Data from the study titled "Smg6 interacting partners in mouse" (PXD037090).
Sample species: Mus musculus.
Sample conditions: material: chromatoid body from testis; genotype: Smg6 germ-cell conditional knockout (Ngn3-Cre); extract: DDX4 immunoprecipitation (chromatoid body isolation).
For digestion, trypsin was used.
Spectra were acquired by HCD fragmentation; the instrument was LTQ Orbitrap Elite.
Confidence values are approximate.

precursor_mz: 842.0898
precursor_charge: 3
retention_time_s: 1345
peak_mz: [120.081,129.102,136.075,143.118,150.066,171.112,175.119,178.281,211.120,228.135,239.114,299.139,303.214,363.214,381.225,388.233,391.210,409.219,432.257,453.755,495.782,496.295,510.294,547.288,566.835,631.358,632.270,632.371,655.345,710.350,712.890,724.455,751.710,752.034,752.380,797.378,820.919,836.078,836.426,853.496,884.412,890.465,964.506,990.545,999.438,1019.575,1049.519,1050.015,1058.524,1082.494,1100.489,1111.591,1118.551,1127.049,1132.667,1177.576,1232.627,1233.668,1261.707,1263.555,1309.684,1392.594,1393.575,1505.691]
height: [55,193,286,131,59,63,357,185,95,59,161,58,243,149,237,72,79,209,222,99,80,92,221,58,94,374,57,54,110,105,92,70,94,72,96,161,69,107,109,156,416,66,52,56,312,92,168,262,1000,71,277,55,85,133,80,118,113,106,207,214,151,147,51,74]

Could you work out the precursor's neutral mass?
The neutral mass is 2523.248 Da, from (m/z − 1.00728) × 3.

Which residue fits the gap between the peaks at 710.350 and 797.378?
The spacing of 87.028 matches serine (S), whose residue mass is 87.032.

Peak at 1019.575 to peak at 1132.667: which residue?
Gap 113.092: leucine or isoleucine (L/I), residue mass 113.084.

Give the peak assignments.
immonium Y 136.08, a2+ 143.12, b2+ 171.11, y1+ 175.12, TH-CO internal 211.12, TH internal 239.11, y2+ 303.21, a4+ 381.23, b7++ 388.23, b4-H2O+ 391.21, b4+ 409.22, y3+ 432.26, b8++ 453.76, b9++ 510.29, y4+ 547.29, b10++ 566.84, b11++ 631.36, y5+ 710.35, b12++ 712.89, PIRMLL internal 724.46, y6+ 797.38, b14++ 820.92, precursor-H2O+++ 836.08, y7+ 884.41, y8+ 999.44, b9+ 1019.58, y17-H2O++ 1049.52, y17-NH3++ 1050.02, y17++ 1058.52, y9+ 1100.49, y18-NH3++ 1118.55, y18++ 1127.05, b10+ 1132.67, y19++ 1177.58, b11+ 1261.71, y10+ 1263.56, y11+ 1392.59, y12+ 1505.69

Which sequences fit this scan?
GLTHPIRMLLEYTDSSYDEKR 0.99

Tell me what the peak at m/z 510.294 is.
m/z 510.294 is b9++: the first 9 residues (GLTHPIRML), charge 2+.

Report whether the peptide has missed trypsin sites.
2, after R7 and K20.

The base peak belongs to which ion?
That peak, m/z 1058.524, is y17++: the last 17 residues (PIRMLLEYTDSSYDEKR), charge 2+.